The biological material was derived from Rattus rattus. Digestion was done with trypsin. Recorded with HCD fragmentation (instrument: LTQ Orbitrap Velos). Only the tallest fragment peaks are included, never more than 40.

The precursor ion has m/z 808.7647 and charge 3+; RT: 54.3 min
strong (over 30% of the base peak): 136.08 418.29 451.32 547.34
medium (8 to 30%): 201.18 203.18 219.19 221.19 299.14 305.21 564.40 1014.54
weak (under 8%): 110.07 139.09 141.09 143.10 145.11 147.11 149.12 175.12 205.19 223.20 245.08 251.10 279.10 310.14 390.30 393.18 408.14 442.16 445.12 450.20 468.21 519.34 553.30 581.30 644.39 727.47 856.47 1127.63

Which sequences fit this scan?
1. (+304.21)-IEPPDTGLYYDEYLK(+304.21) [99%]

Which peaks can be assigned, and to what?
136.08 imm Y, 245.08 int. DE, 251.10 int. YD-CO, 279.10 int. YD, 305.21 cleaved tag, 310.14 int. PPD, 390.30 a1, 408.14 int. YDE, 418.29 b1, 442.16 int. YYD, 451.32 y1, 468.21 int. PPDTG, 519.34 a2, 547.34 b2, 564.40 y2, 581.30 int. PPDTGL, 644.39 b3, 727.47 y3, 856.47 b5, 1014.54 b7, 1127.63 b8

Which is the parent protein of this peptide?
Nucleobindin-2 (Nucb2, Q9JI85, Rattus norvegicus), residues 45 to 59.

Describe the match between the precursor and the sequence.
Calculated m/z 808.7647 implies an error of 0.0 ppm.

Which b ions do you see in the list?
b1, b2, b3, b5, b7 and b8.